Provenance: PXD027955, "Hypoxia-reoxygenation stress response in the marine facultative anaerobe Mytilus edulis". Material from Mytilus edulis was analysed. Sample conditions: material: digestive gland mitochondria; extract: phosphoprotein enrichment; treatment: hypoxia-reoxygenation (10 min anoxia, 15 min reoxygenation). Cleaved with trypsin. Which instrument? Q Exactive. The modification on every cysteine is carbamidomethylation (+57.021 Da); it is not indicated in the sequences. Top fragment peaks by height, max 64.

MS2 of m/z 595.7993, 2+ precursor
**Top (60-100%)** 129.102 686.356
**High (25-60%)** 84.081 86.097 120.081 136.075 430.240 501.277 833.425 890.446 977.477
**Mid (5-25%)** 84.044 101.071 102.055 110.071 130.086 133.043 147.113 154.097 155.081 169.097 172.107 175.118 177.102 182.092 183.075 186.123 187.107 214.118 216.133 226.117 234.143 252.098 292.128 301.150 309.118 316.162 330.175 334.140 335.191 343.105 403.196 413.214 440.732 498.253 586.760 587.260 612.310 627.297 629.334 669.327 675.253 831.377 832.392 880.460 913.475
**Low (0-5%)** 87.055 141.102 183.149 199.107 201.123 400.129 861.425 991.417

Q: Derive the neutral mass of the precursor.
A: Neutral mass: 1189.584 Da; formula: (m/z − 1.00728) × 2.

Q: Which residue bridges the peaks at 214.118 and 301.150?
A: The distance between the peaks is 87.032, which fits the residue mass of serine (S), 87.032.

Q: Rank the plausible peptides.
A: GGVSGFGQAPASR
ID confidence: high

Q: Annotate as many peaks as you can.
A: y(7) at 686.356, y(10) at 977.477, y(9) at 890.446, immonium F at 120.081, y(4) at 430.240, y(5) at 501.277, y(8) at 833.425, y(6) at 629.334, y(1) at 175.118, immonium Q-NH3 at 84.044, y(4)-NH3 at 413.214, b(3) at 214.118, int VS at 187.107, immonium Q at 101.071, b(4) at 301.150, int AP at 169.097, a(3) at 186.123, y(7)-NH3 at 669.327, y(3)-NH3 at 316.162, int SGF at 292.128, y(6)-NH3 at 612.310, a(2) at 87.055, int AP-CO at 141.102

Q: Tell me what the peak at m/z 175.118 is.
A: m/z 175.118 is y(1): the last residue (R), charge 1+.